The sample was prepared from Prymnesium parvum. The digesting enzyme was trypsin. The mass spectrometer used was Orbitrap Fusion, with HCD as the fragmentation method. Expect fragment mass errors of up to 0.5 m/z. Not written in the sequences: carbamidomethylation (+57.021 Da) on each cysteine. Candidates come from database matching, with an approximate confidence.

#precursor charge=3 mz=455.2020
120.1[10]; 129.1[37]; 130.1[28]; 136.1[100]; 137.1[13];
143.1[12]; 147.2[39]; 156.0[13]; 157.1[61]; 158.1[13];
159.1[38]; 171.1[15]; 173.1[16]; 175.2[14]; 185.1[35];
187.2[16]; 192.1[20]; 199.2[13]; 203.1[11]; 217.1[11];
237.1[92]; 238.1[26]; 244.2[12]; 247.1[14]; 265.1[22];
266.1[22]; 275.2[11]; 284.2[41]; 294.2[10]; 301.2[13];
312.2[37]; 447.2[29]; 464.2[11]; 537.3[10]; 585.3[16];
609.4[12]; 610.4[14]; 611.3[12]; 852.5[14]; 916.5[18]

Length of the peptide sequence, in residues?
11 amino acid residues.

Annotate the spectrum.
129.1 is y1-H2O; 136.1 is imm. Y; 147.2 is y1; 157.1 is a2; 185.1 is b2; 284.2 is y2; 447.2 is y3; 609.4 is b10^2; 610.4 is y4

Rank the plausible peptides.
SPTYTGM[Oxidation]YYHK
How sure: 0.99
Other candidates: n/a

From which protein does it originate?
Uncharacterized protein (AB1Y20_001295, A0AB34K7E0), residues 269 to 279.